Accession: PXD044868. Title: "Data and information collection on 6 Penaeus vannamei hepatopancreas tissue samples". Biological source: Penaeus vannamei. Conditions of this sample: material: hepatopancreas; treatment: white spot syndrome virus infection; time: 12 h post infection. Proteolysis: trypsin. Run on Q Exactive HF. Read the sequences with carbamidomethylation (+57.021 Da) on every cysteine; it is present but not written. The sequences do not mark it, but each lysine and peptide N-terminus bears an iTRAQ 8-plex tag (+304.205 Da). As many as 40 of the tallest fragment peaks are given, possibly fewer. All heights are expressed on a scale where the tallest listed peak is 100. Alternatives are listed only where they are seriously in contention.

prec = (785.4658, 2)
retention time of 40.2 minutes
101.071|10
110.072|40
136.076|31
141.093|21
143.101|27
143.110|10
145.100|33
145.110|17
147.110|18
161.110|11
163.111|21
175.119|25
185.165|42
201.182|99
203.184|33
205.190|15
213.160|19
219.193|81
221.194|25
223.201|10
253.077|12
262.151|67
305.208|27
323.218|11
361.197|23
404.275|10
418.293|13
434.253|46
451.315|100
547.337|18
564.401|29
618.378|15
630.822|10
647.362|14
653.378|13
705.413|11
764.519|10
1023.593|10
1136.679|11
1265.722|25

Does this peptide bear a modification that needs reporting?
Nope.

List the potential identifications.
EIASIVSDK (prob. 0.99)

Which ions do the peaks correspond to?
y1 451.315
b1 434.253
b2 547.337
b3 618.378
y3 653.378
b4 705.413
y8 1136.679
y7 1023.593

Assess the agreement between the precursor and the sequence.
The computed m/z is 785.4690; the error is therefore -4.1 ppm.

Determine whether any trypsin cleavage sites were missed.
None.

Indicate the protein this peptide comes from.
Ribosome maturation protein SBDS (C7M84_024918, A0A3R7QXH6), residues 160 to 168.

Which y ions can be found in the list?
y1, y3, y7 and y8.